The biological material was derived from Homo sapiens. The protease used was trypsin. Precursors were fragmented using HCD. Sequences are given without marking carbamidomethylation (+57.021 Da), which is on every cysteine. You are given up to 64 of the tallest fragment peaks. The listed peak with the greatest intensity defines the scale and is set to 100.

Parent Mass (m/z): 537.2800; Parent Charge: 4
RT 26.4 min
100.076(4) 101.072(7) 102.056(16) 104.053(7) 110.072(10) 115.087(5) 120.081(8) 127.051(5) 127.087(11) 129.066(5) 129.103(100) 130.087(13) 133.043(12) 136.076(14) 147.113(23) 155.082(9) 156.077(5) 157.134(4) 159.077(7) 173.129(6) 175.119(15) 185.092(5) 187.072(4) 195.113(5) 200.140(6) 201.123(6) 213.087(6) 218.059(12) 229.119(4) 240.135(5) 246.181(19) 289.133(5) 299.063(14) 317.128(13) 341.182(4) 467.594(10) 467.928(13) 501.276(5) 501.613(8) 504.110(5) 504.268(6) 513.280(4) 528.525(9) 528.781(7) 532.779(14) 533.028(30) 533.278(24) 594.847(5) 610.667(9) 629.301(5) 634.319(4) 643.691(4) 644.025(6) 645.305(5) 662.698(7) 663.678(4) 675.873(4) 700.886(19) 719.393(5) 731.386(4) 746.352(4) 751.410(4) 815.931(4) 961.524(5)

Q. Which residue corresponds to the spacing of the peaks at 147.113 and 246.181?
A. With a residue mass of 99.068, valine (V) matches the gap of 99.068.

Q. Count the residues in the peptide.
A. It contains 19 residues.

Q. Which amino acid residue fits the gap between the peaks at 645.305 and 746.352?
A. The interval measures 101.047 and matches threonine (T), residue mass 101.048.

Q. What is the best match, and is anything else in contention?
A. CGVAKETPDKVELSKEEVK (0.99)

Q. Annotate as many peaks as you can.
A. 102.056 is Imm-E; 129.103 is y1-H2O; 130.087 is y1-NH3; 133.043 is a1; 147.113 is y1; 218.059 is b2; 246.181 is y2; 289.133 is a3; 317.128 is b3; 341.182 is internal-PDK; 467.594 is y12+++; 467.928 is y12+++ iso1; 501.276 is y13+++; 501.613 is y13+++ iso1; 504.268 is y4; 532.779 is precursor-H2O++++; 533.028 is precursor-NH3++++; 533.278 is precursor-NH3++++ iso1; 594.847 is y10++; 610.667 is y16+++; 634.319 is b17+++; 643.691 is y17+++; 644.025 is y17+++ iso1; 645.305 is b6; 662.698 is y18+++; 700.886 is y12++; 719.393 is y6; 746.352 is b7; 751.410 is y13++; 815.931 is y14++; 961.524 is y8

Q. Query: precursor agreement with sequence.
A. The theoretical m/z is 537.2820, which gives an error of -3.6 ppm.

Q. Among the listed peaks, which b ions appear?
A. b2, b3, b6, b7 and b17.

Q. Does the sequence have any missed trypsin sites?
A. The count is 3, after K5, K10 and K15.